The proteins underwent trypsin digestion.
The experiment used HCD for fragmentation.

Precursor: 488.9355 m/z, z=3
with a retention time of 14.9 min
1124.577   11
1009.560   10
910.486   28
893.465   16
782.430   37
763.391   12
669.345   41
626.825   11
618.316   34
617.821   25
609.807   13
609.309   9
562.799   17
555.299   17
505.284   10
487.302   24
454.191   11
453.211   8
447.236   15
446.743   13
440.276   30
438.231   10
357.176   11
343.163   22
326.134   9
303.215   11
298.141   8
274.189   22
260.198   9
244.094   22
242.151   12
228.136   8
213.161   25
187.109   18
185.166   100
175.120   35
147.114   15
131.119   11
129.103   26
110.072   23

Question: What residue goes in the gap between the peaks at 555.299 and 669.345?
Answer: The gap equals 114.046 and corresponds to asparagine (N), which has a residue mass of 114.043.

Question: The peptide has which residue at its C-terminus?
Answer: R, that is, arginine.

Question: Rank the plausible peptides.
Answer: VLQDVQLNDHKR
Confidence: 0.99

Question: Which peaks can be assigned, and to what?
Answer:
| m/z | ion |
|---|---|
| 175.120 | y(1) |
| 303.215 | y(2) |
| 440.276 | y(3) |
| 555.299 | y(4) |
| 669.345 | y(5) |
| 782.430 | y(6) |
| 1009.560 | y(8) |
| 505.284 | y(8)²⁺ |
| 1124.577 | y(9) |
| 562.799 | y(9)²⁺ |
| 626.825 | y(10)²⁺ |
| 213.161 | b(2) |
| 446.743 | y(7)-H2O²⁺ |
| 447.236 | y(7)-NH3²⁺ |
| 617.821 | y(10)-H2O²⁺ |
| 618.316 | y(10)-NH3²⁺ |
| 438.231 | b(4)-H2O |
| 185.166 | a(2) |
| 228.136 | internal-VQ |
| 242.151 | internal-LQ |
| 244.094 | internal-QD |
| 343.163 | internal-QDV |
| 357.176 | internal-LQD |
| 110.072 | H immonium |

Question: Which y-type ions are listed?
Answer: y1, y2, y3, y4, y5, y6, y8, y9 and y10.

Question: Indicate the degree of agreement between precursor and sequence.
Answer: Calculation gives m/z 488.9354, hence an error of +0.1 ppm.

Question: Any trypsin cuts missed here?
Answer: 1; cleavage was missed after K11.